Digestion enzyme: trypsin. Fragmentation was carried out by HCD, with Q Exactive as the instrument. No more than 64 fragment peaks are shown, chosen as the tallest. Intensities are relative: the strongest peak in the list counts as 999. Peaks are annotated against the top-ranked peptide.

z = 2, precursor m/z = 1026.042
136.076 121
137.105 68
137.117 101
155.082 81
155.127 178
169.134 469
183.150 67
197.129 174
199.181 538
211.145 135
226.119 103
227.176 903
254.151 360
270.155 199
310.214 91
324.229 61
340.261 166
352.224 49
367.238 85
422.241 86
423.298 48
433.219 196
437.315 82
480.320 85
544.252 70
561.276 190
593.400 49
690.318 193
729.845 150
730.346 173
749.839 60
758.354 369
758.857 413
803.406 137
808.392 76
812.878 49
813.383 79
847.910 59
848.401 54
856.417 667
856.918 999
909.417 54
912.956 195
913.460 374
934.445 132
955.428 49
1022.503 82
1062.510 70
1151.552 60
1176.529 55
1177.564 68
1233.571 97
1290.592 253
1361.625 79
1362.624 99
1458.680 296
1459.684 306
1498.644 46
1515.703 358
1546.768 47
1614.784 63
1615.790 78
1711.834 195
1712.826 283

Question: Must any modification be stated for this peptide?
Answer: Yes, it has a heavy SILAC label on K19.

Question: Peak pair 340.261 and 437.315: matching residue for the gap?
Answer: Difference 97.054, in line with proline (P) (residue mass 97.053).

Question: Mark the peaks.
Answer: 856.918 -> y16²⁺ isotope, 227.176 -> b2, 856.417 -> y16²⁺, 199.181 -> a2, 169.134 -> int PV-CO, 758.857 -> y14²⁺ isotope, 913.460 -> y17²⁺ isotope, 758.354 -> y14²⁺, 254.151 -> int PVG, 1515.703 -> y14, 1459.684 -> y13 isotope, 1458.680 -> y13, 1712.826 -> y16 isotope, 1290.592 -> y11, 270.155 -> y2, 433.219 -> y3, 912.956 -> y17²⁺, 1711.834 -> y16, 690.318 -> y5, 561.276 -> y4, 155.127 -> y1, 197.129 -> int PV, 730.346 -> y13²⁺ isotope, 340.261 -> b3, 729.845 -> y13²⁺, 803.406 -> y6, 211.145 -> int LP, 934.445 -> y7, 136.076 -> Imm-Y, 226.119 -> int GPA, 137.117 -> y1-H2O, 1362.624 -> y12 isotope, 1233.571 -> y10, 310.214 -> int LPV, 422.241 -> int PVGPA, 367.238 -> int LPVG, 437.315 -> b4, 155.082 -> int GP, 1361.625 -> y12, 1615.790 -> y15 isotope, 1062.510 -> y8, 544.252 -> y4-NH3, 183.150 -> int LP-CO, 1614.784 -> y15, 324.229 -> int ILP, 749.839 -> y14-NH3²⁺, 847.910 -> y16-NH3²⁺, 593.400 -> b6, 423.298 -> int ILPV

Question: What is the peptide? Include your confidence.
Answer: LILPVGPAGGNQMLEQYDK[+8.0142]
Estimated probability: 99%
Other possibilities: -